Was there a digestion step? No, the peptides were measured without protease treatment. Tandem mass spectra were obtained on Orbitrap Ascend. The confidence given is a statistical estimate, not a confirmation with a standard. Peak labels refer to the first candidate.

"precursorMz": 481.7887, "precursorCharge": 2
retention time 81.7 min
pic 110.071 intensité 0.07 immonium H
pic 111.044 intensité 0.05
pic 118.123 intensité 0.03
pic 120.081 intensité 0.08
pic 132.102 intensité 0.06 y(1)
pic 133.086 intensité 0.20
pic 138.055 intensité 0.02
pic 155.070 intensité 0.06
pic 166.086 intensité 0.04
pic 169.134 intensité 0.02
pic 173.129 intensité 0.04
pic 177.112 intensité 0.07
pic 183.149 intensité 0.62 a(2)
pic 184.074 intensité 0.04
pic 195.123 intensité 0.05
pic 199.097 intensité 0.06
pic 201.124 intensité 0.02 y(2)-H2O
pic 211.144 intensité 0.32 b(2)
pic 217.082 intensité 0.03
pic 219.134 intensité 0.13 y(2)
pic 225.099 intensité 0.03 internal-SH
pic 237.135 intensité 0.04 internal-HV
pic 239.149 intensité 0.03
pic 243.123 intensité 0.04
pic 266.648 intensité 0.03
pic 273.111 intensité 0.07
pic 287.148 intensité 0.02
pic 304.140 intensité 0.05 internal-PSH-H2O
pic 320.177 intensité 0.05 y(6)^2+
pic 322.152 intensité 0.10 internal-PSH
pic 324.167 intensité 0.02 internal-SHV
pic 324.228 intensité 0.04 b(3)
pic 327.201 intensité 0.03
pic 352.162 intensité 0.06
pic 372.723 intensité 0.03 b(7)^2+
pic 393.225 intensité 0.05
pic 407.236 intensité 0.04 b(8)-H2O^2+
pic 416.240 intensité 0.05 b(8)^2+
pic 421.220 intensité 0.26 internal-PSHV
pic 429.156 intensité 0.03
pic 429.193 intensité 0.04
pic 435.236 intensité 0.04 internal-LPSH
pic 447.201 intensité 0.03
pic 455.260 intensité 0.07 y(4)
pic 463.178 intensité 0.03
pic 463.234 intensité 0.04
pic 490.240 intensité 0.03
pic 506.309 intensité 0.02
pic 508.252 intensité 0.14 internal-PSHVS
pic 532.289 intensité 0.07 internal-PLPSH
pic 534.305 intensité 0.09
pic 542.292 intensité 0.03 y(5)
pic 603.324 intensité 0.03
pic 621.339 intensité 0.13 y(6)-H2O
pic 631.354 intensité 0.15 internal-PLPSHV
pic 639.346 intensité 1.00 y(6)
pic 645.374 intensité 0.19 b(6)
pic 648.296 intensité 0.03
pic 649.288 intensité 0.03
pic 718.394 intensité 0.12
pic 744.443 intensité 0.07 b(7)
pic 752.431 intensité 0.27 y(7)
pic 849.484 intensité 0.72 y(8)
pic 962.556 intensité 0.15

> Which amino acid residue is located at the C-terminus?
Leucine or isoleucine, symbol L/I.

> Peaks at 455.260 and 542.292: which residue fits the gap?
Gap: 87.032 | Match: serine (S) | Residue mass: 87.032

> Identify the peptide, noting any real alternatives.
1) LPLPSHVSL [99%]

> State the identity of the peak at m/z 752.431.
mz=752.431; ion=y(7); description=the last 7 residues (LPSHVSL), charge 1+

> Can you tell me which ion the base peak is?
For m/z 639.346, the assignment is y(6): the last 6 residues (PSHVSL), charge 1+.